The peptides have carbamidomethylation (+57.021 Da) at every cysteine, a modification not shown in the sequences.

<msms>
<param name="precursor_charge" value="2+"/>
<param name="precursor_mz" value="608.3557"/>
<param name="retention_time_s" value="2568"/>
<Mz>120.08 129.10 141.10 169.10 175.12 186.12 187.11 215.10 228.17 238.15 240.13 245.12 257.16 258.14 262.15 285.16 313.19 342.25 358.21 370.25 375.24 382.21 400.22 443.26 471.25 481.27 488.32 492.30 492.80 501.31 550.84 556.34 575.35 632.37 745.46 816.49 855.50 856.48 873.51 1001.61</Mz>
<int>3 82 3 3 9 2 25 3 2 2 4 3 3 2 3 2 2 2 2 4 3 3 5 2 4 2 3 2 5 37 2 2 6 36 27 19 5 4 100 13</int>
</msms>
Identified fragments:
  175.12 y1 +R
  262.15 y2 +S
  375.24 y3 +L
  488.32 y4 +L
  575.35 y5 +S
  632.37 y6 +G
  745.46 y7 +L
  816.49 y8 +A
  873.51 y9 +G
  1001.61 y10 +K
  501.31 y10^2+
  550.84 y11^2+ +V
  215.10 b2 +DV
  400.22 b4 +KG
  245.12 y2-NH3
  358.21 y3-NH3
  855.50 y9-H2O
  856.48 y9-NH3
  492.30 y10-H2O^2+
  492.80 y10-NH3^2+
  382.21 b4-H2O
  187.11 a2
  186.12 KG internal
  228.17 VK internal
  240.13 LGS-H2O internal
  257.16 KGA internal
  258.14 LGS internal
  370.25 KGAL internal
Peptide: DVKGALGSLLSR - 99%
Chemical formula: C52H94N16O17
Theoretical neutral mass: 1214.6983 Da
Explained intensity: 75%
Cleavages seen: 11 of 11
Stretches of unproven order: none

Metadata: Conditions of this sample: run type: standard. Fragmentation used: HCD. Source: synthetic peptides.